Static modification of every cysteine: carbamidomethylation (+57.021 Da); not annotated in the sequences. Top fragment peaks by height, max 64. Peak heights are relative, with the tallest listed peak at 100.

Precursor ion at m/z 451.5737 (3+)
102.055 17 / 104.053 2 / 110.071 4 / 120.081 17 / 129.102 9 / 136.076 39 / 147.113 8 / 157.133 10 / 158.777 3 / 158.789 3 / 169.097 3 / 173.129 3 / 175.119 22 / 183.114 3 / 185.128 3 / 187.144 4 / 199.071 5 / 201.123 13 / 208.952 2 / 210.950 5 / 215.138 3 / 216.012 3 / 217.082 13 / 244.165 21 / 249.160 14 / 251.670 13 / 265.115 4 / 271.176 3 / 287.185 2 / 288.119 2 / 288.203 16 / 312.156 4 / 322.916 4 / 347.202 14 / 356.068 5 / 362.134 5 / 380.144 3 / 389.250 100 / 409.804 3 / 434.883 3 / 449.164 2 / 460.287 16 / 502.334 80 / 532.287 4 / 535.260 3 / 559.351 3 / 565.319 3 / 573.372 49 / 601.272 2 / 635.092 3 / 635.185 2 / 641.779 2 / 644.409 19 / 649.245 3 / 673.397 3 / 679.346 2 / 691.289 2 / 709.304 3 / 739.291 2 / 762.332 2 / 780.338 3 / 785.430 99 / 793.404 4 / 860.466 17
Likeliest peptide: ISEYSEAAITIR, firm
Bonds covered: 7 of 11
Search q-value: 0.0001
From protein: Probable ATP-dependent RNA helicase DDX46 (DDX46, Q7L014)
Taxon: Homo sapiens
Precursor neutral mass: 1351.699 Da
Stretches of unproven order: I1-S2, E3-E6
Explained peaks: 175.12 -> y1 | 288.20 -> y2 | 389.25 -> y3 | 502.33 -> y4 | 251.67 -> y4²⁺ | 573.37 -> y5 | 644.41 -> y6 | 201.12 -> b2 | 709.30 -> b6 | 780.34 -> b7 | 271.18 -> y2-NH3 | 183.11 -> b2-H2O | 312.16 -> b3-H2O | 691.29 -> b6-H2O | 762.33 -> b7-H2O | 173.13 -> a2 | 157.13 -> int(AI-CO) | 185.13 -> int(AI) | 187.14 -> int(IT-CO) | 199.07 -> int(SE-H2O) | 215.14 -> int(IT) | 217.08 -> int(SE) | 288.12 -> int(SEA) | 362.13 -> int(SEY-H2O) | 380.14 -> int(SEY) | 102.06 -> E immonium | 136.08 -> Y immonium

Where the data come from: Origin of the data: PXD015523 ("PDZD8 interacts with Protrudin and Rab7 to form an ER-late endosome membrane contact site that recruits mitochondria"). The sample was obtained from Homo sapiens. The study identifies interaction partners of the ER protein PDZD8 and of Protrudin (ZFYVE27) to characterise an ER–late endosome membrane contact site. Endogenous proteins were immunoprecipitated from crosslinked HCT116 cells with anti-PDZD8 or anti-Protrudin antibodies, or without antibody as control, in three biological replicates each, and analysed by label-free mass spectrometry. Recorded for this sample: strain: HCT116; material: cells; treatment: DSP crosslinking; extract: immunoprecipitation, on-bead tryptic digest. Enzymatic digestion was performed using trypsin. MS instrument: Q Exactive Plus. Peaks come from MaxQuant's processed lists, in which most multiply charged fragments are given as 1+.